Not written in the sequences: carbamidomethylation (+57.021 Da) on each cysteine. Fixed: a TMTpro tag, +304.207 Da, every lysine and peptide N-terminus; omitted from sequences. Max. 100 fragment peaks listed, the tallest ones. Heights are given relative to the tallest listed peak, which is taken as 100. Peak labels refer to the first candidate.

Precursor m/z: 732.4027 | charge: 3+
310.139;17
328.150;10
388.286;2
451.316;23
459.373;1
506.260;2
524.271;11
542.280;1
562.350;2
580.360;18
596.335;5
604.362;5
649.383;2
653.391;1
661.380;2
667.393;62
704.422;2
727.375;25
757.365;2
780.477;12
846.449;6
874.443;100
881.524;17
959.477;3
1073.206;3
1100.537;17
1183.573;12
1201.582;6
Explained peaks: 310.139 PET-H2O internal, 328.150 PET internal, 451.316 y_1+, 542.280 PETLT internal, 562.350 y_2-H2O+, 580.360 y_2+, 596.335 b_2+, 649.383 y_3-H2O+, 661.380 y_9++, 667.393 y_3+, 727.375 b_3+, 780.477 y_4+, 846.449 a_4+, 874.443 b_4+, 881.524 y_5+, 1100.537 b_6+, 1183.573 b_7-H2O+, 1201.582 b_7+
Leading candidate: QYMFPETLTISEK - 0.99
Elemental formula: C88[13C]14H161N17[15N]4O29S | Share of listed intensity explained: 92% | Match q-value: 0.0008 | From protein: Alpha-1,6-mannosyl-glycoprotein 2-beta-N-acetylglucosaminyltransferase (MGAT2, Q10469) | Observed mass: 2194.186 Da | Residues whose order the peaks leave open: Q1-Y2, P5-E6

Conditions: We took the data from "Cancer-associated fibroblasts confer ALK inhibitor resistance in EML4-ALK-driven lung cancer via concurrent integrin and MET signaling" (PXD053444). The biological source of the sample is Homo sapiens. Recorded for this sample: run type: fraction series; extract: whole proteome (no phospho-enrichment); tmt channels: vehicle (DMSO) or ALK inhibitor (AL1), monoculture or coculture with fibroblasts, 4 replicates each; fraction: 18. Digestion protease: trypsin. Mass spectrometer: Q Exactive.